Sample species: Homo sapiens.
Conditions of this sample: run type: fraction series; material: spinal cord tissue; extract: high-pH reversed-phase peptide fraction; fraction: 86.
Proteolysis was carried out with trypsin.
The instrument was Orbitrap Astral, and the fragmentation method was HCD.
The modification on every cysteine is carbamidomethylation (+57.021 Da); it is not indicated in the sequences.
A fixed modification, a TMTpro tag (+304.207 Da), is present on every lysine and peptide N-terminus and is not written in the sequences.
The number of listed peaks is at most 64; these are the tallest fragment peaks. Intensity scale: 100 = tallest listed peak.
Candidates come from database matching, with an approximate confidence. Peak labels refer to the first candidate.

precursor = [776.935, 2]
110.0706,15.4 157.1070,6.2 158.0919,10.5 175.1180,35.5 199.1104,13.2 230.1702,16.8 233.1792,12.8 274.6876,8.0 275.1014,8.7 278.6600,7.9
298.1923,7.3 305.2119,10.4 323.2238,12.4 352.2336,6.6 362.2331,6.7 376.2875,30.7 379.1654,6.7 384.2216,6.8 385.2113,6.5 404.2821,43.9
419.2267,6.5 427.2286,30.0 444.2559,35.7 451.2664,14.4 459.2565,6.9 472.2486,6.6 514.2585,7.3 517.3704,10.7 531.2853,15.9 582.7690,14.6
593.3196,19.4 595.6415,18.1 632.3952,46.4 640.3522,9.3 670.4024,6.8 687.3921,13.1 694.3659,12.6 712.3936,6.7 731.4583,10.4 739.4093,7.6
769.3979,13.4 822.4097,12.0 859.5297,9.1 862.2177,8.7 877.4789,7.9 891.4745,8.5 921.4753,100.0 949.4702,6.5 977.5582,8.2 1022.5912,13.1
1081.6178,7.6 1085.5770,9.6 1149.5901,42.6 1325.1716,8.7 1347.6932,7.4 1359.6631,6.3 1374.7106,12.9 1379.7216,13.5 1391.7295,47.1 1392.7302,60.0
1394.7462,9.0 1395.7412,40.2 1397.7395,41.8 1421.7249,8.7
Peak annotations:
157.11,y1-H2O
158.09,y1-NH3
175.12,y1
305.21,whole tag
376.29,a1
404.28,b1
427.23,y4-NH3
444.26,y4
514.26,y5-NH3
517.37,b2
531.29,y5
632.40,b3
731.46,b4
822.41,y7
859.53,b5
921.48,y8
1022.59,b6
1149.59,y10
Likeliest peptide: VLDVQYSPTAR
Confidence: 99%
Chemical formula: C63[13C]7H114N16[15N]2O21; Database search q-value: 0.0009; Source protein: Cell adhesion molecule 4 (CADM4, Q8NFZ8); Position in protein: 217-227; Peptide ends: one end was not made by the enzyme